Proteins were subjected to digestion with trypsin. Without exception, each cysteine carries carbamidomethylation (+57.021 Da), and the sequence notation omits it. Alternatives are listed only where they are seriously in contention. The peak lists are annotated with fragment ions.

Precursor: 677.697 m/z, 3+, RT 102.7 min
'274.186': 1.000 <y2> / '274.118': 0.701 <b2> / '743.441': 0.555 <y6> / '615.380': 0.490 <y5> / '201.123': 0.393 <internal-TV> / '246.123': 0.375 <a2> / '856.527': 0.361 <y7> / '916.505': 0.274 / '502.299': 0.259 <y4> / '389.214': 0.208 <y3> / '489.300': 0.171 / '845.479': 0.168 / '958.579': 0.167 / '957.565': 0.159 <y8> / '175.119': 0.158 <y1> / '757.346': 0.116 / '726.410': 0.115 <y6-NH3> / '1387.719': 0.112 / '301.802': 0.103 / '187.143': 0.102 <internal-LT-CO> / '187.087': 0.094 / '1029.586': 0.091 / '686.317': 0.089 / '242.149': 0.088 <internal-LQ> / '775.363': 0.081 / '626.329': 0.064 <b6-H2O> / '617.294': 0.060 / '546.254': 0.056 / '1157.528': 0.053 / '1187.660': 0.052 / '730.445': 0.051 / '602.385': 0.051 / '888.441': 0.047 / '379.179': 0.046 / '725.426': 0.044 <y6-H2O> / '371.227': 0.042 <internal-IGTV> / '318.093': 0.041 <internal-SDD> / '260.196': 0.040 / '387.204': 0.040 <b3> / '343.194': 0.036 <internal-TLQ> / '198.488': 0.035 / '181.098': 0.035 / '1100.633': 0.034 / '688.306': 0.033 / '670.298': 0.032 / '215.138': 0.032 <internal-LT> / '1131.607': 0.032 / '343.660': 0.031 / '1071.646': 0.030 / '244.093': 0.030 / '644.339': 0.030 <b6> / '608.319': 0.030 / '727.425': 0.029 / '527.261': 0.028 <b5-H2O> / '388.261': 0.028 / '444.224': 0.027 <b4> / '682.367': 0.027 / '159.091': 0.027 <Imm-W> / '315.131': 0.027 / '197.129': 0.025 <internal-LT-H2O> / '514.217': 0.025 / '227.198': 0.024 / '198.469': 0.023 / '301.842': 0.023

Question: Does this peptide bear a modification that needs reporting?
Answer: The answer is no.

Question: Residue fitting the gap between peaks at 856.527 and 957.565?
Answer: The observed gap, 101.038, agrees with the residue mass of threonine (T), 101.048.

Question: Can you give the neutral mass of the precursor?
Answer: 2030.069 Da. Working: subtract the proton mass 1.00728 from the m/z, then multiply by 3.

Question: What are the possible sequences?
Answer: {"SWIGTVSDDLTLQILDVR": "confident"}
Looks chimeric with: DIPTFAEASAIADQITQLK, 3+, precursor 678.02. Ions: y2 260.20; y4 489.30; y5 602.39; y6 730.45; y8 916.51; y9 1029.59; y10 1100.63; y11 1187.66